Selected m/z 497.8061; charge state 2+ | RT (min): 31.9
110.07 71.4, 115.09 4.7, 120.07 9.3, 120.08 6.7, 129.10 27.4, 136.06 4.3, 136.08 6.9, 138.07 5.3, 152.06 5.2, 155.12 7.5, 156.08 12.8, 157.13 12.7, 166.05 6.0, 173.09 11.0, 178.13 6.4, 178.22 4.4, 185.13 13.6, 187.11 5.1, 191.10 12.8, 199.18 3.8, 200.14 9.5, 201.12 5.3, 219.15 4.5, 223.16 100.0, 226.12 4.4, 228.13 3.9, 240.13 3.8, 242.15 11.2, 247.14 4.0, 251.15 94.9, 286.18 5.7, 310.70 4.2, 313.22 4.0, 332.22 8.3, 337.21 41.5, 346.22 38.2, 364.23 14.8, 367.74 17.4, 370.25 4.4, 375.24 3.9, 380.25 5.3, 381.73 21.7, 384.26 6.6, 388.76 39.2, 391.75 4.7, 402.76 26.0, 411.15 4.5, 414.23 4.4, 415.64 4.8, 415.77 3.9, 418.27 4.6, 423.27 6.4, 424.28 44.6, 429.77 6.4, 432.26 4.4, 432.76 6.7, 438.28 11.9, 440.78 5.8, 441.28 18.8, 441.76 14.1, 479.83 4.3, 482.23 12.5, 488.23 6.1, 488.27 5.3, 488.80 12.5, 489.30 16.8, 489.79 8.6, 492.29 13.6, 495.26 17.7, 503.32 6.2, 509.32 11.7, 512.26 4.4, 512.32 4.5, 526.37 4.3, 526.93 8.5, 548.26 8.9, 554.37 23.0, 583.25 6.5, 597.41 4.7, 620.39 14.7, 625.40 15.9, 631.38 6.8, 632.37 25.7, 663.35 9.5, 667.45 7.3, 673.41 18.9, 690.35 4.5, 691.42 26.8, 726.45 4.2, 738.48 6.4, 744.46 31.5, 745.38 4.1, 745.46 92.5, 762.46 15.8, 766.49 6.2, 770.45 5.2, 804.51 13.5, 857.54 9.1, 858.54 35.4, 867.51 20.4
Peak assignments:
y1: 120.07
y2: 191.10
y5: 503.32
y6: 631.38
y7: 744.46
y8: 857.54
b2: 251.15
b3: 364.23
b4: 492.29
b5: 620.39
b5(2+): 310.70
b6: 691.42
b6(2+): 346.22
b7: 804.51
b7(2+): 402.76
b8(2+): 438.28
y2-H2O: 173.09
y3-H2O: 286.18
y7-H2O: 726.45
b6-H2O: 673.41
b6-H2O(2+): 337.21
a2: 223.16
prec-H2O(2+): 488.80
int AI-CO: 157.13
int AI: 185.13
int KA: 200.14
int IQ: 242.15
int KAI: 313.22
int IQK: 370.25
int KAIA: 384.26
int IQKA: 441.28
imm. H: 110.07
Putative peptide: HIIQKAIAT
Reliability: 99%
Elemental formula: C45H79N13O12
Monoisotopic mass: 993.5971 Da
Mass error: +0.5 ppm
Explained intensity: 48%
Bonds covered: 8 of 8
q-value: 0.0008
Species: Homo sapiens
Observed mass: 993.598 Da
Residues whose order the peaks leave open: none

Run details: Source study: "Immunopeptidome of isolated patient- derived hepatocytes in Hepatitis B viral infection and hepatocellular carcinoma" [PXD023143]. The sample is from Homo sapiens. Experimental condition: extract: HLA-I bound peptides (immunoprecipitation). Enzyme: none (no digestion step). Instrument and fragmentation method: Orbitrap Fusion Lumos, HCD.